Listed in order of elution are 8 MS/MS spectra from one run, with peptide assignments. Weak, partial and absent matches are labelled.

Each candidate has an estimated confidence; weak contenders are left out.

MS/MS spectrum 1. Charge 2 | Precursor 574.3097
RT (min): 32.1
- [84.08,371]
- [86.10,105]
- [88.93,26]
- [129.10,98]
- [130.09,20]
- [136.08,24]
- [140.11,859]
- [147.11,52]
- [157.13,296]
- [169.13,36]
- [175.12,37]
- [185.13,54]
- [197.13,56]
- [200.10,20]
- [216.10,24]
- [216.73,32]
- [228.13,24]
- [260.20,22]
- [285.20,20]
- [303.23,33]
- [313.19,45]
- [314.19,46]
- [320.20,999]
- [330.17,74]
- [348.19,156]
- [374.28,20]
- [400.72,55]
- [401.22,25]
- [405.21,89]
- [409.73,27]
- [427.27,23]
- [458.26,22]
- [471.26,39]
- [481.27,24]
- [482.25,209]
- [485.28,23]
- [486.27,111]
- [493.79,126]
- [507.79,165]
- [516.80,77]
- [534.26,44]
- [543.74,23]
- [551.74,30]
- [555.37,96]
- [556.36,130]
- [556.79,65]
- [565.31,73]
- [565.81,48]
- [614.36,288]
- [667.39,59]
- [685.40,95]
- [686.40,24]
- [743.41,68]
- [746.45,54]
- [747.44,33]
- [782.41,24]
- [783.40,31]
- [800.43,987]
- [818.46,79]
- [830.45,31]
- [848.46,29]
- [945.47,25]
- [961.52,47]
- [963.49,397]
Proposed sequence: K[Propionyl]YGEKRPVD (moderate); or [Propionyl]-KYGEKRPVD (very low)
The site of the modification is ambiguous.
Observed mass: 1146.605 Da
Peaks accounted for for the first candidate: 330.17 y3; 486.27 y4; 614.36 y5; 743.41 y6; 800.43 y7; 400.72 y7(2+); 963.49 y8; 482.25 y8(2+); 348.19 b2; 405.21 b3; 534.26 b4; 818.46 b6; 409.73 b6(2+); 458.26 b7(2+); 507.79 b8(2+); 783.40 y7-NH3; 945.47 y8-H2O; 401.22 b6-NH3(2+); 157.13 a1; 320.20 a2; 169.13 PV-CO internal; 197.13 PV internal; 84.08 imm K-NH3; 136.08 imm Y

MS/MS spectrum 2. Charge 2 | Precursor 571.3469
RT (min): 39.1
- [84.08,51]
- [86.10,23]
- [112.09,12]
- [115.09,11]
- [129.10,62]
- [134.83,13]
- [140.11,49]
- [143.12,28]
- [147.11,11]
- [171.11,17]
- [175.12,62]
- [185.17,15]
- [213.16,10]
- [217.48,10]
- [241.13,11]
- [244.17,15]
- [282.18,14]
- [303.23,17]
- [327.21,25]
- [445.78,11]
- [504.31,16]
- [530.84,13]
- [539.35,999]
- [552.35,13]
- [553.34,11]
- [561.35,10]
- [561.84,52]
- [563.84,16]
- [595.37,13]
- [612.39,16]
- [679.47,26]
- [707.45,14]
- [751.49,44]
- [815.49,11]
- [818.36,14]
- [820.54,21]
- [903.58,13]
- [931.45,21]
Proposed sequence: AVRPK[Propionyl]VLM[Oxidation]R (very low)
Observed mass: 1140.679 Da
Peaks accounted for: 175.12 y1; 815.49 y6; 171.11 b2; 327.21 b3; 707.45 b6; 820.54 b7; 751.49 y6-CH4SO; 903.58 b8-CH4SO; 143.12 a2; 539.35 precursor-CH4SO(2+); 86.10 imm L/I; 112.09 imm R-NH3

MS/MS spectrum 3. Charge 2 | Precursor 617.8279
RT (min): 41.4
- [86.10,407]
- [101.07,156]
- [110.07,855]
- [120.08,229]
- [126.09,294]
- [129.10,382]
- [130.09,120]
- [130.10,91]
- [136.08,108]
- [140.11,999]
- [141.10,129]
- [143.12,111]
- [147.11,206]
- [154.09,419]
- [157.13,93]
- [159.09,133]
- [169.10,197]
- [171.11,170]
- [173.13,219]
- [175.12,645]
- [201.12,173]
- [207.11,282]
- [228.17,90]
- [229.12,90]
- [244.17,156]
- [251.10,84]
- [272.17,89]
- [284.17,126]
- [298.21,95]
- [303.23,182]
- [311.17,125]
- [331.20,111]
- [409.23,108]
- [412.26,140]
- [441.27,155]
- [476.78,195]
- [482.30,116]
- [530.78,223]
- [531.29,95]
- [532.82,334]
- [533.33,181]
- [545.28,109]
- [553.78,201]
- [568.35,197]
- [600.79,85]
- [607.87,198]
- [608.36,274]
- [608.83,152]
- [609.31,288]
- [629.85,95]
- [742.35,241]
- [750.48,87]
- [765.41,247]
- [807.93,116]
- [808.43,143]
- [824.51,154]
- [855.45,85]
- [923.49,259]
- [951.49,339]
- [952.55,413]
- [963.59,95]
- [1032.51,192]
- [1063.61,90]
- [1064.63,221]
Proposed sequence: RFYK[Propionyl]NWHK (very low)
Observed mass: 1233.641 Da
Peaks accounted for: 147.11 y1; 284.17 y2; 765.41 b5; 951.49 b6; 129.10 y1-H2O; 130.09 y1-NH3; 923.49 a6; 609.31 precursor-NH3(2+); 110.07 imm H; 120.08 imm F; 136.08 imm Y; 159.09 imm W

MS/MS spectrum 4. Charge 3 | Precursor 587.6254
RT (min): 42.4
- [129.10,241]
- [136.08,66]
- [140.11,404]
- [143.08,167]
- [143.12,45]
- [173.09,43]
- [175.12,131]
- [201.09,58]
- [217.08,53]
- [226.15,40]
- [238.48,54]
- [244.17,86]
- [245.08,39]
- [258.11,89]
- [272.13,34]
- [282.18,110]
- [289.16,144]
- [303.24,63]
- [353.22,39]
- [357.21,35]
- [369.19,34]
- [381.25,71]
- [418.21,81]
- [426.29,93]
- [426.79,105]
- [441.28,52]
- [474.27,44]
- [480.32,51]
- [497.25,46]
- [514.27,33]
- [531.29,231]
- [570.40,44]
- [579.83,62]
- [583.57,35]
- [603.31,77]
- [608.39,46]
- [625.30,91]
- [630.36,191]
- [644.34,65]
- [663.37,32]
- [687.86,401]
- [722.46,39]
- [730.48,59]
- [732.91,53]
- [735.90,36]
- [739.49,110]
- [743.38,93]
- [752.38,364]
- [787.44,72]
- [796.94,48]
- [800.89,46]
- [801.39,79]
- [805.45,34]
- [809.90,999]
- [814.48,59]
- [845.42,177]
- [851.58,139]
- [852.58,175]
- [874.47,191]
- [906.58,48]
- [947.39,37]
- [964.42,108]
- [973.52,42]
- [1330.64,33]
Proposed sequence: AADESERGMK[Propionyl]VIENR (high)
Intensity explained: 52%
Observed mass: 1759.854 Da
Peaks accounted for: 175.12 y1; 289.16 y2; 418.21 y3; 531.29 y4; 630.36 y5; 814.48 y6; 579.83 y9(2+); 644.34 y10(2+); 687.86 y11(2+); 752.38 y12(2+); 809.90 y13(2+); 845.42 y14(2+); 143.08 b2; 258.11 b3; 947.39 b9; 272.13 y2-NH3; 743.38 y12-H2O(2+); 800.89 y13-H2O(2+); 801.39 y13-NH3(2+); 217.08 ES internal; 245.08 DE internal

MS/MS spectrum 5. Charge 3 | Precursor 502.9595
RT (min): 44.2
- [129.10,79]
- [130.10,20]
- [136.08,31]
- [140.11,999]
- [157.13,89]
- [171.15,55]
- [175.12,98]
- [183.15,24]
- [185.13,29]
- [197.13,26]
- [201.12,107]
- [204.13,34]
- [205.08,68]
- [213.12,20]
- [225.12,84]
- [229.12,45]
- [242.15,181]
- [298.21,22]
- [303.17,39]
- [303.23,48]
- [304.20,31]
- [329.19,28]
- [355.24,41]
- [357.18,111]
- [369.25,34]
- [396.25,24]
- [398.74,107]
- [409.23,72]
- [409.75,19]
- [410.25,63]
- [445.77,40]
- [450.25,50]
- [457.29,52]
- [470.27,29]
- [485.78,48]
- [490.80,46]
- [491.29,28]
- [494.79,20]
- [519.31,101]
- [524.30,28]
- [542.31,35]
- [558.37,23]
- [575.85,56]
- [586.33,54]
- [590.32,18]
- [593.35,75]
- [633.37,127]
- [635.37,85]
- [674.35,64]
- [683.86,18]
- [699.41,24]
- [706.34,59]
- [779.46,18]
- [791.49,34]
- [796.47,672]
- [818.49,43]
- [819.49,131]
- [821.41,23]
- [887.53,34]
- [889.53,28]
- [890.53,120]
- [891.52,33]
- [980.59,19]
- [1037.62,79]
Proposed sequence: GK[Propionyl]DIGK[Propionyl]PIEKGPR (high)
Intensity explained: 39%
Observed mass: 1505.857 Da
Peaks accounted for: 175.12 y1; 329.19 y3; 457.29 y4; 586.33 y5; 699.41 y6; 796.47 y7; 398.74 y7(2+); 980.59 y8; 490.80 y8(2+); 1037.62 y9; 519.31 y9(2+); 575.85 y10(2+); 633.37 y11(2+); 242.15 b2; 357.18 b3; 470.27 b4; 225.12 b2-NH3; 355.24 IGK[Propionyl] internal

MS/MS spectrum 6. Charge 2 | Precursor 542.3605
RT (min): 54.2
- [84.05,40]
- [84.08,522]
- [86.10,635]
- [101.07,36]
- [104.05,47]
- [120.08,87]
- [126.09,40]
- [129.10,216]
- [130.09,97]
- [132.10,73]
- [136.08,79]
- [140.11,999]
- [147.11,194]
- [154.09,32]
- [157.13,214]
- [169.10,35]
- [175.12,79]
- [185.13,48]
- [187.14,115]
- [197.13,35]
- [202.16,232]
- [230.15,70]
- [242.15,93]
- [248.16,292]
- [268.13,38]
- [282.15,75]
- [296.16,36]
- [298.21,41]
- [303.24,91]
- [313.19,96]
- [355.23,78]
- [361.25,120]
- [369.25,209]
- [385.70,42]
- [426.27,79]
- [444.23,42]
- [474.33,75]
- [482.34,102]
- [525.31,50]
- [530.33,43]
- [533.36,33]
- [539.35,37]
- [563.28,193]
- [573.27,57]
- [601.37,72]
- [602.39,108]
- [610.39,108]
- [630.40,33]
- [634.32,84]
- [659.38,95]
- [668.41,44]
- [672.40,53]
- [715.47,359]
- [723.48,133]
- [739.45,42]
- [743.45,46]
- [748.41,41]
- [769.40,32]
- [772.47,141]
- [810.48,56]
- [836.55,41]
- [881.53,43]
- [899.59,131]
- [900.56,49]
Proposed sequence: K[Propionyl]K[Propionyl]LQLLTK (moderate); or [Propionyl]-KK[Propionyl]LQLLTK (very low)
The site of the modification is ambiguous.
Observed mass: 1082.706 Da
Peaks accounted for for the first candidate: 147.11 y1; 248.16 y2; 361.25 y3; 474.33 y4; 602.39 y5; 715.47 y6; 899.59 y7; 369.25 b2; 482.34 b3; 610.39 b4; 723.48 b5; 836.55 b6; 129.10 y1-H2O; 130.09 y1-NH3; 230.15 y2-H2O; 157.13 a1; 533.36 precursor-H2O(2+); 355.23 LQL internal; 426.27 K[Propionyl]LQ internal; 539.35 K[Propionyl]LQL internal; 84.05 imm Q-NH3; 84.08 imm K-NH3; 86.10 imm L/I; 101.07 imm Q

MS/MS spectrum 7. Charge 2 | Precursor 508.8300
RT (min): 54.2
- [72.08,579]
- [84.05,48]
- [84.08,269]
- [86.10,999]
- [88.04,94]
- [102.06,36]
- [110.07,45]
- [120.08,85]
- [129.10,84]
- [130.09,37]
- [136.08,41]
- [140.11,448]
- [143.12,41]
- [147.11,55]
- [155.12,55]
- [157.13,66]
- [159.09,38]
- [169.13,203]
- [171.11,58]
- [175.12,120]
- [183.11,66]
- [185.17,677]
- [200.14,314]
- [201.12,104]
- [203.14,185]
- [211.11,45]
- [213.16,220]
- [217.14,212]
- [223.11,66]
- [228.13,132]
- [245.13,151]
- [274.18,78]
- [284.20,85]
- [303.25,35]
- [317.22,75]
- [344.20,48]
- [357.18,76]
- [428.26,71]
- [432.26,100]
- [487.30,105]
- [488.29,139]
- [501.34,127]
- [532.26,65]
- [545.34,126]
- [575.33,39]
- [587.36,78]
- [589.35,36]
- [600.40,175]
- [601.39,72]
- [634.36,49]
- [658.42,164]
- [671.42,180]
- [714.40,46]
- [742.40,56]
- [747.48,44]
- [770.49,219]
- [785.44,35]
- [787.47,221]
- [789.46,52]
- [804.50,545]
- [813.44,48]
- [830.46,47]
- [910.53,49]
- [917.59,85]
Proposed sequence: VLGFVK[Propionyl]VAK (high)
Intensity explained: 54%
Observed mass: 1015.645 Da
Peaks accounted for: 147.11 y1; 317.22 y3; 501.34 y4; 747.48 y6; 804.50 y7; 917.59 y8; 213.16 b2; 129.10 y1-H2O; 130.09 y1-NH3; 200.14 y2-H2O; 201.12 y2-NH3; 787.47 y7-NH3; 185.17 a2; 143.12 LG-CO internal; 171.11 LG internal; 284.20 VK[Propionyl] internal; 488.29 GFVK[Propionyl] internal; 72.08 imm V; 84.08 imm K-NH3; 86.10 imm L/I; 120.08 imm F

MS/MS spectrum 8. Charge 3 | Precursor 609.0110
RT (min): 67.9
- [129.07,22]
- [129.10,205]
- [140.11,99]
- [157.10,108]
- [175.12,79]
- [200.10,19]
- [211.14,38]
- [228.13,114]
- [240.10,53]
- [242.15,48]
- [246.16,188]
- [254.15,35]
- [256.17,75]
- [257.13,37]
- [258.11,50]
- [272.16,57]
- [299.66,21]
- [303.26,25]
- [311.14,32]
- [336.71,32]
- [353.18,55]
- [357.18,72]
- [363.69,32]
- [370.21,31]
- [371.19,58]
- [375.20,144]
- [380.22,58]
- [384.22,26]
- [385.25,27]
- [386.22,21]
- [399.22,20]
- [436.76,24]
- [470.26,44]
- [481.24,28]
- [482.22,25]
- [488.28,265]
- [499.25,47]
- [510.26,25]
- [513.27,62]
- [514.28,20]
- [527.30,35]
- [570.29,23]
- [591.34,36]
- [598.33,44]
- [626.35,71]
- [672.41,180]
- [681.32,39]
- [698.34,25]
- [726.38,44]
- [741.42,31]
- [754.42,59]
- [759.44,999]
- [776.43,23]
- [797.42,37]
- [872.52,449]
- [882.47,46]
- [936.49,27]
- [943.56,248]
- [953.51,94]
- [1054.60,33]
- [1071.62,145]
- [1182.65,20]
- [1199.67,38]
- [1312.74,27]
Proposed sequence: GVVQELQQAISK[Propionyl]LEAR (high)
Intensity explained: 87%
Observed mass: 1824.011 Da
Peaks accounted for: 175.12 y1; 246.16 y2; 375.20 y3; 488.28 y4; 672.41 y5; 336.71 y5(2+); 759.44 y6; 380.22 y6(2+); 872.52 y7; 436.76 y7(2+); 943.56 y8; 1071.62 y9; 1199.67 y10; 157.10 b2; 256.17 b3; 384.22 b4; 513.27 b5; 626.35 b6; 754.42 b7; 882.47 b8; 953.51 b9; 741.42 y6-H2O; 1054.60 y9-NH3; 1182.65 y10-NH3; 591.34 y10-H2O(2+); 776.43 y13-H2O(2+); 936.49 b9-NH3; 129.10 a2; 200.10 QA internal; 228.13 VQ internal; 240.10 QE-H2O internal; 242.15 LQ internal; 254.15 SK[Propionyl]-H2O internal; 257.13 QQ internal; 258.11 QE internal; 272.16 SK[Propionyl] internal; 353.18 QEL-H2O internal; 357.18 VQE internal; 370.21 LQQ internal; 371.19 QEL internal; 385.25 ISK[Propionyl] internal; 470.26 VQEL internal; 499.25 QELQ internal

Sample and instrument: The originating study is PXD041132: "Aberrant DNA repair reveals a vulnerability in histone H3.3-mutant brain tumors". Sampled organism(s): Homo sapiens. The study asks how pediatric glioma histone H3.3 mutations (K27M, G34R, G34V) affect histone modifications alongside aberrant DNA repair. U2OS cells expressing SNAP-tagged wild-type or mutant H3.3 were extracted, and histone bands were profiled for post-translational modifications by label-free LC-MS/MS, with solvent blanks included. Sample details: strain: U2OS; material: cells (histone gel bands from total extract). The protease used was trypsin. Peptides were fragmented with HCD and the spectra were recorded on Q Exactive HF.